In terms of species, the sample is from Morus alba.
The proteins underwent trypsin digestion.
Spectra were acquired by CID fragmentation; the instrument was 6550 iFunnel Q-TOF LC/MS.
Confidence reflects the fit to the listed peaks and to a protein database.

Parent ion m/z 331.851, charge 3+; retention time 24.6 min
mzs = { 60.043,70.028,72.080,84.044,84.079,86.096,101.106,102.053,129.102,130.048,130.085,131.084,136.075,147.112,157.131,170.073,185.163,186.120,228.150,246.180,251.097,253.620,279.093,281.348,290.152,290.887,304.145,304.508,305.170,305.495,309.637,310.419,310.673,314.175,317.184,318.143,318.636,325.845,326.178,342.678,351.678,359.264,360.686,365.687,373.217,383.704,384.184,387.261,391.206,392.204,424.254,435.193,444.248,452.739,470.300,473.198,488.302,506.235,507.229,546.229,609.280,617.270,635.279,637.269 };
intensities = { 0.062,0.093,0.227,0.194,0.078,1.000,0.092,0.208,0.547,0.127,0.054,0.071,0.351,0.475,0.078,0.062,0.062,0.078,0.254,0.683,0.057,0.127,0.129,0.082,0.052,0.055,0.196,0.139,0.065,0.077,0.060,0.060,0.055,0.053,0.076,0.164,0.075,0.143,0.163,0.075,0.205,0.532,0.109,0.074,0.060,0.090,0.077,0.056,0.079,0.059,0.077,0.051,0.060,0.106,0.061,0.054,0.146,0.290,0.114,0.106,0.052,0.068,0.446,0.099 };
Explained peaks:
immonium V	72.080
immonium E-H2O	84.044
immonium K-NH3	84.079
immonium L/I	86.096
a1	101.106
immonium E	102.053
y1-H2O	129.102
y1-NH3	130.085
y1	147.112
y2	246.180
b5-NH3++	309.637
b5++	318.143
prec-H2O+++	325.845
prec-NH3+++	326.178
y3	359.264
b6-H2O++	365.687
y4-H2O	470.300
y4	488.302
b4	506.235
b5-H2O	617.270
b5	635.279
Hits: {"KMVM(ox)EIVK": "tentative", "KM(ox)VMEIVK": "tentative"}
Too few site-determining ions to place the modification firmly.